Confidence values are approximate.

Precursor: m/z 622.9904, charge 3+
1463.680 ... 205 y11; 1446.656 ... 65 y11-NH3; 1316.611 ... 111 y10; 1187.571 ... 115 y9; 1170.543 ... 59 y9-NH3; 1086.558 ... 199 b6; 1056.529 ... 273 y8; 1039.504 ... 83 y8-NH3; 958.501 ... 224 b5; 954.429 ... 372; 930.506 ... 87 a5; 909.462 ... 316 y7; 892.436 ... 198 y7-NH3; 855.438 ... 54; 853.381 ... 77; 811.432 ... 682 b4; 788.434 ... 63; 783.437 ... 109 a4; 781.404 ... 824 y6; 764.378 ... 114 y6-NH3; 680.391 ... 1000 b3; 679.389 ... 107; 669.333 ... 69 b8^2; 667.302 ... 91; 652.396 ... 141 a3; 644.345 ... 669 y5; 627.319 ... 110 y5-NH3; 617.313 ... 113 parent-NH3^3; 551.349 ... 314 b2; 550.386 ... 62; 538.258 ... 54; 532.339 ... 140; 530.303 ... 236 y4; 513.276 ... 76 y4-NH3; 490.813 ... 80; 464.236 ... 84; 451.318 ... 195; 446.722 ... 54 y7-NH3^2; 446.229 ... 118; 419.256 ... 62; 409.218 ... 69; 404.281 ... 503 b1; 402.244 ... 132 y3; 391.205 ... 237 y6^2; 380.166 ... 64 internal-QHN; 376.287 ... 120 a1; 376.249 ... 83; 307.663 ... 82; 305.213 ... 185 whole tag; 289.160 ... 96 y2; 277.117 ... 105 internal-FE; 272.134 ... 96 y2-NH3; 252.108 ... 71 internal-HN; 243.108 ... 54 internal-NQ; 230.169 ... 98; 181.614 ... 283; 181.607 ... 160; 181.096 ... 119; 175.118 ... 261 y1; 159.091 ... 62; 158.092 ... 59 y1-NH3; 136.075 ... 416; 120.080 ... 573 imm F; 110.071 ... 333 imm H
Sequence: [TMTpro]-VFEMFQHNQLNR 99%
Modified residues: a TMTpro tag on the N-terminus
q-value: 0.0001
From protein: Sorting nexin-13 (SNX13, Q9Y5W8)
Taxon: Homo sapiens
Observed mass: 1865.949 Da
Residues the ladder does not order: none

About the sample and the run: Material from Homo sapiens was analysed. Recorded for this sample: material: Merkel cell carcinoma cells. The protease here was trypsin. The instrument was Orbitrap Eclipse, and the fragmentation method was HCD.